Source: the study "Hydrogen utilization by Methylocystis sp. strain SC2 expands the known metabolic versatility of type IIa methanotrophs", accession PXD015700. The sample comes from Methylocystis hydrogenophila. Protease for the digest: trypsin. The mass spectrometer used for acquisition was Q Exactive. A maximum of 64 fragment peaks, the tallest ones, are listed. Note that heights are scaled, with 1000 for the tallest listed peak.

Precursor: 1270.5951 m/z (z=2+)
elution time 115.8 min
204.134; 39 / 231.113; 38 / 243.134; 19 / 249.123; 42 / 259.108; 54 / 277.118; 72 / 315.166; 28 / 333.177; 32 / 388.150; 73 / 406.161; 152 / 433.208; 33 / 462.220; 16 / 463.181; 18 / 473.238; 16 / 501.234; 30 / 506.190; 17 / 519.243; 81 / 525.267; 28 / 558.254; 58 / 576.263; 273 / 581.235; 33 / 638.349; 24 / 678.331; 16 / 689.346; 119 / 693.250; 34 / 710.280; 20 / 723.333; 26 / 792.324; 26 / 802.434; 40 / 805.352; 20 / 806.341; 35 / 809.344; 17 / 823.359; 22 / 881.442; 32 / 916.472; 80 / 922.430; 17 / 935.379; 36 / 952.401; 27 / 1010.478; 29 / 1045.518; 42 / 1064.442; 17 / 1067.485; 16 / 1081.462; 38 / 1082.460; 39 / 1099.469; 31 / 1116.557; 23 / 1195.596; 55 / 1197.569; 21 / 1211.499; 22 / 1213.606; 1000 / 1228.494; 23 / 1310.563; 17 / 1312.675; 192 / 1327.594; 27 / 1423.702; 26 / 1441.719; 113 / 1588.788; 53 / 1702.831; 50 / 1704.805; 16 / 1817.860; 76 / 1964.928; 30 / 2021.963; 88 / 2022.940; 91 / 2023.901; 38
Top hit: EFEIGFDNFEVPAENLLGGEEGK
Est. probability: 0.99
Mods: none; Elemental formula: C114H166N26O40; Monoisotopic mass: 2539.1755 Da; Mass error: +0.1 ppm; Intensity explained: 86%; Cleavages seen: 20 of 22
Annotation: 204.134 is y2, 243.134 is internal EI, 249.123 is a2, 259.108 is b2-H2O, 277.118 is b2, 315.166 is y3-H2O, 333.177 is y3, 388.150 is b3-H2O, 406.161 is b3, 433.208 is internal IGFD, 462.220 is y4, 473.238 is internal FEVP, 501.234 is b4-H2O, 506.190 is internal DNFE, 519.243 is b4, 525.267 is internal PAENL, 558.254 is b5-H2O, 576.263 is b5, 638.349 is internal PAENLL, 689.346 is y7, 723.333 is b6, 802.434 is y8, 916.472 is y9, 935.379 is b8-NH3, 952.401 is b8, 1045.518 is y10, 1081.462 is b9-H2O, 1082.460 is b9-H2O+i, 1099.469 is b9, 1116.557 is y11, 1195.596 is y12-H2O, 1197.569 is y22-NH3^2, 1211.499 is b10-NH3, 1213.606 is y12, 1310.563 is b11-NH3, 1312.675 is y13, 1327.594 is b11, 1423.702 is y14-H2O, 1441.719 is y14, 1588.788 is y15, 1702.831 is y16, 1817.860 is y17, 1964.928 is b17, 2021.963 is b18